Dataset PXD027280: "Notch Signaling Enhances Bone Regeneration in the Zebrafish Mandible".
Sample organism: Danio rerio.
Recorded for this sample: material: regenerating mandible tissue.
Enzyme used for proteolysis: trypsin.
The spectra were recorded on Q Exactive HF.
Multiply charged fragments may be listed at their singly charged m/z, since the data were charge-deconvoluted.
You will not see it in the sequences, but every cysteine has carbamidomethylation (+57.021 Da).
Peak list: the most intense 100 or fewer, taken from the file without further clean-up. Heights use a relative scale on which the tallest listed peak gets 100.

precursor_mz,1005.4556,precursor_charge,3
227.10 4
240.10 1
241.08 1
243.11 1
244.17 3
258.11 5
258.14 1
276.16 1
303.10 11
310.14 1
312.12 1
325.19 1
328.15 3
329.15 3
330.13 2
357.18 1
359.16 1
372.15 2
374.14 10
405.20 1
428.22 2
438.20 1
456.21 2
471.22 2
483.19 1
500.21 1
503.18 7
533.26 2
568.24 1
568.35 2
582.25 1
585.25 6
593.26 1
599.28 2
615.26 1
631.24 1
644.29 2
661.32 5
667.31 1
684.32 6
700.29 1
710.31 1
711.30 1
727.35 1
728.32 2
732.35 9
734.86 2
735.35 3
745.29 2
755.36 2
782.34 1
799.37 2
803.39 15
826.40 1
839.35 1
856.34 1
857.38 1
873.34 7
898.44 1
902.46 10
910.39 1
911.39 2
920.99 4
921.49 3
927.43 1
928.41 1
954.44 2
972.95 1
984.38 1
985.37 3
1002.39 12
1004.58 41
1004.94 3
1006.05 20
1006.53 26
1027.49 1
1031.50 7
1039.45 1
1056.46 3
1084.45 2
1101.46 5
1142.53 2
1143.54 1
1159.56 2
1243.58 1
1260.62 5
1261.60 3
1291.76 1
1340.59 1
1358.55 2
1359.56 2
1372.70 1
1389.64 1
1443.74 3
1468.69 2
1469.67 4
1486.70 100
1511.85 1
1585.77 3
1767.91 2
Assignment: [Acetyl]-MEAEQNQEVQEAVPETQEVAAQQEEK (prob. 99%)
PTMs: acetylation on the N-terminus
Molecular formula: C123H196N34O52S
Theoretical neutral mass: 3013.3459 Da
Intensity explained: 64%
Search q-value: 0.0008
Protein match: 2',3'-cyclic-nucleotide 3'-phosphodiesterase (cnp, A0AC58J1L0)
Measured neutral mass: 3013.345 Da
Order not shown by the fragments: M1-E2, Q10-E11, E25-K26
Marked peaks: y2+ +EK 276.16 | y3+ +E 405.20 | y4+ +Q 533.26 | y5+ +Q 661.32 | y6+ +A 732.35 | y7+ +A 803.39 | y8+ +V 902.46 | y9+ +E 1031.50 | y10+ +Q 1159.56 | y11+ +T 1260.62 | y12+ +E 1389.64 | y13+ +P 1486.70 | y14+ +V 1585.77 | b2+ +[Acetyl]-ME 303.10 | b3+ +A 374.14 | b4+ +E 503.18 | b5+ +Q 631.24 | b6+ +N 745.29 | b7+ +Q 873.34 | b8+ +E 1002.39 | b9+ +V 1101.46 | b11+ +QE 1358.55 | y5-NH3+ 644.29 | y10-NH3+ 1142.53 | y11-NH3+ 1243.58 | y13-H2O+ 1468.69 | y13-NH3+ 1469.67 | y13-H2O++ 734.86 | y13-NH3++ 735.35 | b8-H2O+ 984.38 | b8-NH3+ 985.37 | b9-NH3+ 1084.45 | int. PE 227.10 | int. EQ-H2O 240.10 | int. QN 243.11 | int. EQ 258.11 | int. PET-H2O 310.14 | int. EAE-H2O 312.12 | int. PET 328.15 | int. AEQ 329.15 | int. EAE 330.13 | int. QEV 357.18 | int. ETQ 359.16 | int. EQN 372.15 | int. VQEA 428.22 | int. PETQ 456.21 | int. NQEV 471.22 | int. EQNQ 500.21 | int. PETQE 585.25 | int. PETQEV 684.32